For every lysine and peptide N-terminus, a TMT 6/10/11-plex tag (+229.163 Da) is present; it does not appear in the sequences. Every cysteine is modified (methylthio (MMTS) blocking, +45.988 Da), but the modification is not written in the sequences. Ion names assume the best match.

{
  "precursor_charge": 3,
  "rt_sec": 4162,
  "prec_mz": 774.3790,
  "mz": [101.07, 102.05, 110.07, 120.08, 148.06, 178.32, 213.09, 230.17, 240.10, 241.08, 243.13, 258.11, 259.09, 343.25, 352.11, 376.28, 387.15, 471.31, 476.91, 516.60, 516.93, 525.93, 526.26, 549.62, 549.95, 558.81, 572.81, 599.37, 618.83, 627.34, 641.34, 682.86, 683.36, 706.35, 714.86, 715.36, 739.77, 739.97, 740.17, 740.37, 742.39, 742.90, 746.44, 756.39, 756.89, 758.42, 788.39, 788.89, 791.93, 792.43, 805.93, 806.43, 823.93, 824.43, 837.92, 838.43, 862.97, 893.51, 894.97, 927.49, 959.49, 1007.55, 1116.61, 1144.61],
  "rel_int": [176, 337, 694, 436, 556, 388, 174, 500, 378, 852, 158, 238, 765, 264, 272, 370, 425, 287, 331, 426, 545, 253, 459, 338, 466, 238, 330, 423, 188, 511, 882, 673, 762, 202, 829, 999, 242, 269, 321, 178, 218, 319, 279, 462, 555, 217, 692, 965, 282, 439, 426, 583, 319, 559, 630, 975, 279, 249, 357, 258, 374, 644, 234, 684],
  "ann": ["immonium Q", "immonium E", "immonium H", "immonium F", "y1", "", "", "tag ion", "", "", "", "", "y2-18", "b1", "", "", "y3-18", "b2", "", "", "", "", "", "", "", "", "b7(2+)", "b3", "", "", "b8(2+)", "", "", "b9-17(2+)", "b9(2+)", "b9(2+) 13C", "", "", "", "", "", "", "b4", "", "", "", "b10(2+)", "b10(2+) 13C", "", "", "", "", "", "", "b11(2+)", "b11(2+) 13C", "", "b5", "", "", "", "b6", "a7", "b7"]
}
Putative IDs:
1. LQQFFNHHM(ox)FVLEQEE (0.99)
Mods: oxidation on M9; Formula: C103[13C]4H154N25[15N]O30S; Calculated mass: 2320.1149 Da; Backbone bonds with an ion: 12 of 15; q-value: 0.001; Precursor neutral mass: 2320.115 Da

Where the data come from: Biological source: Mus musculus. Recorded for this sample: strain: C57BL/6J; material: quadriceps muscle; extract: TiO2 phosphopeptide enrichment (acetyl-lysine flow-through); sex: male; mixed groups: young, aged, aged + Corylin, pooled reference. Peptides were produced with trypsin as the protease. The data come from Orbitrap Fusion Lumos.